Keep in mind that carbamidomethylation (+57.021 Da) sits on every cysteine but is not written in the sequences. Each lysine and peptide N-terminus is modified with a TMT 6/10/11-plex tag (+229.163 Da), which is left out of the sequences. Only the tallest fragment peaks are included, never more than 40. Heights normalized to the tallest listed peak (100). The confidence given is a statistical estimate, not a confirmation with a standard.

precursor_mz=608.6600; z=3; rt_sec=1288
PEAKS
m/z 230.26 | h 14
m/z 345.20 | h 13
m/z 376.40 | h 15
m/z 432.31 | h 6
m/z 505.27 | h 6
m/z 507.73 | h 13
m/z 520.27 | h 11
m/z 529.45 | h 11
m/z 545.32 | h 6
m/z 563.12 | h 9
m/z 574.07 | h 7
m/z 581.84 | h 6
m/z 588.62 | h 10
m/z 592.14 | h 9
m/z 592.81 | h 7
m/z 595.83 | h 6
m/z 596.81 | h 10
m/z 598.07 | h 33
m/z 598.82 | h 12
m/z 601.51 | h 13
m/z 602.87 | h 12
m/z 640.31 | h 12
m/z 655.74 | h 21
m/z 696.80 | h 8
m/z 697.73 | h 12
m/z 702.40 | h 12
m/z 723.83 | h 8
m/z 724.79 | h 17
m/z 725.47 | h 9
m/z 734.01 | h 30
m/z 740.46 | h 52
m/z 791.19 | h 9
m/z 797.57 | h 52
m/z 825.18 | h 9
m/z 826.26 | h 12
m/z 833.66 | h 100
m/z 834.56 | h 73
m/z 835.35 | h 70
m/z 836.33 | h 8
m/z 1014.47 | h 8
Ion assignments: nothing assigned
Match: no reliable match

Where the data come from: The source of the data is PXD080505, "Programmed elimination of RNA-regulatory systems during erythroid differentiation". Species listed for the study: Homo sapiens and Mus musculus. The sample: material: sorted blood reticulocytes; method: TMT multiplexed, SPS-MS3 with FAIMS; fraction: BPRP fraction 12. The sample was digested using trypsin. MS/MS fragmentation: CID. Fragment m/z values are accurate only to about 0.5.